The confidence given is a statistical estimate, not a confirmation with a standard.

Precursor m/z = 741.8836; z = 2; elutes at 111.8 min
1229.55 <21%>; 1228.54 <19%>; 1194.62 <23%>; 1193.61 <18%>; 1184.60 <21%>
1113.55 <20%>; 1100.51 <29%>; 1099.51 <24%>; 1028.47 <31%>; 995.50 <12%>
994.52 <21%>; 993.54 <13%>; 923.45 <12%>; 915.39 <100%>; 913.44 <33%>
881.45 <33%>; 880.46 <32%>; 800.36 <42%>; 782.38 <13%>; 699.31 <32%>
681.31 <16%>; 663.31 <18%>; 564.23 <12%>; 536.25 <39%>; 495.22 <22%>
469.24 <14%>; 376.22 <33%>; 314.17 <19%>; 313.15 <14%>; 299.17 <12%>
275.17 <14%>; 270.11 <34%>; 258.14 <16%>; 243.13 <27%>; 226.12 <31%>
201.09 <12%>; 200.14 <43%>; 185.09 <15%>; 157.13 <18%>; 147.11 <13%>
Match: VAQASLGEYLFER (prob. 0.60)
Measured neutral mass: 1481.753 Da
Interpreted peaks:
* 913.44 = y7
* 1113.55 = y9
* 1184.60 = y10
* 299.17 = b3

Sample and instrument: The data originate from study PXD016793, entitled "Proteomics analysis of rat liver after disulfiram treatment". The material is from Rattus norvegicus. Sample details: strain: Sprague-Dawley; material: liver; treatment: disulfiram; dose: 100 mg/kg body weight; medium: standard diet; time: 12 weeks. Proteins were subjected to digestion with trypsin. MS2 spectra: HCD, acquired on Q Exactive.